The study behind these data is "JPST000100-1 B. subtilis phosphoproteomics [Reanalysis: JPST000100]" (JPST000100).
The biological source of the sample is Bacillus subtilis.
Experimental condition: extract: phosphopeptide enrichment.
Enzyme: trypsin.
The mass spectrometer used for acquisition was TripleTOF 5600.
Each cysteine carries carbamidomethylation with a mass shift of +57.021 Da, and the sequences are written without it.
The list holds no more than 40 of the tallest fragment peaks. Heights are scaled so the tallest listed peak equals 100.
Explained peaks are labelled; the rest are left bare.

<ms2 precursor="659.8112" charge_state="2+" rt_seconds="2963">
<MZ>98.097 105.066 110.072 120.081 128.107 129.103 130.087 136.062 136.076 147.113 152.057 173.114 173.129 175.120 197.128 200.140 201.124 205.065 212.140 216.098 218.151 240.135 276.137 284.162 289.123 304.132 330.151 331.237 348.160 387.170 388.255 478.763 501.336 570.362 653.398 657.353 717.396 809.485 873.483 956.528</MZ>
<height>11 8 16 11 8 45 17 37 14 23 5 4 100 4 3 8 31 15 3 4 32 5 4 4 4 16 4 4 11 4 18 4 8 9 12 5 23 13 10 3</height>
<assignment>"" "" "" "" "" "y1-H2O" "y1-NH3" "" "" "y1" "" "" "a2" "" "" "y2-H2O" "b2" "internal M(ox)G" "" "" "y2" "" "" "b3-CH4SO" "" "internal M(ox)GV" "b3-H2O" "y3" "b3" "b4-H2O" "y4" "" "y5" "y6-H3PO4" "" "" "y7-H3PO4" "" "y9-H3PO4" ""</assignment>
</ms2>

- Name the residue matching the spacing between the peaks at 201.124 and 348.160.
  The distance between the peaks is 147.036, which fits the residue mass of methionine (M) with oxidation, 147.035.

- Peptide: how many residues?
  12 residues in total.

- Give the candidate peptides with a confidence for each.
  1. SIM(ox)GVM(ox)S(ph)LGIAK (high, 99%)

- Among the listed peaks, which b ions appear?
  b2 and b3.

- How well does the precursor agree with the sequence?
  Using the theoretical m/z of 659.8110, one obtains an error of +0.4 ppm.

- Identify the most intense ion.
  Peak at m/z 173.129, assigned a2: the first 2 residues (SI), charge 1+, minus CO.

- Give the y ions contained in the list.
  y1, y2, y3, y4 and y5.